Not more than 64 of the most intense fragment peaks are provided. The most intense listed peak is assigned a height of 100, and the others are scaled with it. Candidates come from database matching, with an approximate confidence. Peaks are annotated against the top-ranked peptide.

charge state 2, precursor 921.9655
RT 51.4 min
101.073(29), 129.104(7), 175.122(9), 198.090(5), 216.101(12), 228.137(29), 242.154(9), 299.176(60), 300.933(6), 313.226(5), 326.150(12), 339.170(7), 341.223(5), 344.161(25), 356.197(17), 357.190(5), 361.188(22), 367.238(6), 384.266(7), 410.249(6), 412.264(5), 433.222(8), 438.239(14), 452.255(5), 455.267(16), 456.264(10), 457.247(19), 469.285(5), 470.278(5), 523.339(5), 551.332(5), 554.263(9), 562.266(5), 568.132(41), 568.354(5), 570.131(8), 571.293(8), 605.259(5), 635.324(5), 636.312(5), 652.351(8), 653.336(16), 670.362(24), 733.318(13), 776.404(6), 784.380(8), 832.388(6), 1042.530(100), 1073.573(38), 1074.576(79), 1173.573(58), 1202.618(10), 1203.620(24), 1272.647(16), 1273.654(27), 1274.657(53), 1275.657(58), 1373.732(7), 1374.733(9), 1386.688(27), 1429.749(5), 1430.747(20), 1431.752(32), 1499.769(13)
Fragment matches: 175.122 [y1+ +R], 361.188 [y3+ +GE], 605.259 [y5+ +ED], 733.318 [y6+ +Q], 832.388 [y7+ +V], 1042.530 [y9+ +PL], 1173.573 [y10+ +M], 1272.647 [y11+ +V], 1386.688 [y12+ +N], 1499.769 [y13+ +L], 216.101 [b2+ +NT], 344.161 [b3+ +Q], 457.247 [b4+ +L], 571.293 [b5+ +N], 670.362 [b6+ +V], 198.090 [b2-H2O+], 326.150 [b3-H2O+], 554.263 [b5-NH3+], 652.351 [b6-H2O+], 653.336 [b6-NH3+], 784.380 [b7-NH3+], 341.223 [int LVQ], 356.197 [int QLN], 455.267 [int QLNV], 101.073 [imm Q]
Top hit: NTQLNVMPLVQEDGER
Match confidence: high
PTMs: none | Explained intensity: 43% | Measured neutral mass: 1841.916 Da

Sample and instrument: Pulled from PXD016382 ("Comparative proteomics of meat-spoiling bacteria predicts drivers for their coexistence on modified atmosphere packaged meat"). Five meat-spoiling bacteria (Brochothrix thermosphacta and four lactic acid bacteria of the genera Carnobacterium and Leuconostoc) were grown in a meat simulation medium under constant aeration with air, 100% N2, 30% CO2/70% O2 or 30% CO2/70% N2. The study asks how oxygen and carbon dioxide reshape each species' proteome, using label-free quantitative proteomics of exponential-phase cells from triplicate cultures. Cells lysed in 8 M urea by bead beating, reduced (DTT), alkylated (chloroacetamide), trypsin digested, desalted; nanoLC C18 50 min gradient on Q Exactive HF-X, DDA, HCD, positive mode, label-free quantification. The sample: material: bacterial cells; medium: meat simulation medium; time: exponential growth phase. The digesting enzyme was trypsin. Instrument = Q Exactive HF-X; fragmentation = HCD.